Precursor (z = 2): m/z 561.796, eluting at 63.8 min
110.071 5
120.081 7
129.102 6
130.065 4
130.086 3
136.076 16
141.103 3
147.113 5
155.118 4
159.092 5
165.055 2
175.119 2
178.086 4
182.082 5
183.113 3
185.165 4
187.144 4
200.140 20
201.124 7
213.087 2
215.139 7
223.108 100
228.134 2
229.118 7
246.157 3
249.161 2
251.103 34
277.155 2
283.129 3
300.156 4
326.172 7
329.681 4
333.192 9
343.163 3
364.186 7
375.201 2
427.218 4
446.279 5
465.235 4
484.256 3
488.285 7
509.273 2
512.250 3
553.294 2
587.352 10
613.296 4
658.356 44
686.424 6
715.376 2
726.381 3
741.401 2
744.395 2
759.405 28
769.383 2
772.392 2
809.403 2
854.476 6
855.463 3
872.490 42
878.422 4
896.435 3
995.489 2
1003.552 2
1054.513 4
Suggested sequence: SYLTPDLWK, probability 0.99
Modified residues: none
Elemental formula: C54H79N11O15
Matched intensity: 73%
Protein: Small ribosomal subunit protein uS5 (Rps2, P25444)
Species: Mus musculus
Stretches of unproven order: S1-Y2, P5-D6
Ion assignments:
- y1-H2O, 129.102
- y1-NH3, 130.086
- Y immonium, 136.076
- y1, 147.113
- W immonium, 159.092
- internal LT-CO, 187.144
- internal DL-CO, 201.124
- internal PD, 213.087
- internal LT, 215.139
- a2, 223.108
- internal DL, 229.118
- internal YL-CO, 249.161
- b2, 251.103
- internal YL, 277.155
- internal PDL, 326.172
- y5(2+), 329.681
- y2, 333.192
- b3, 364.186
- internal LTPD, 427.218
- y3, 446.279
- b4, 465.235
- y8-H2O(2+), 509.273
- internal PDLW, 512.250
- y5, 658.356
- y6-H2O, 741.401
- y6, 759.405
- b7-H2O, 772.392
- y7-H2O, 854.476
- y7-NH3, 855.463
- y7, 872.490

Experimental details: Sample from Mus musculus. The peptides come from proteins digested with trypsin. Note that the data were acquired on Orbitrap Exploris 480 with HCD fragmentation.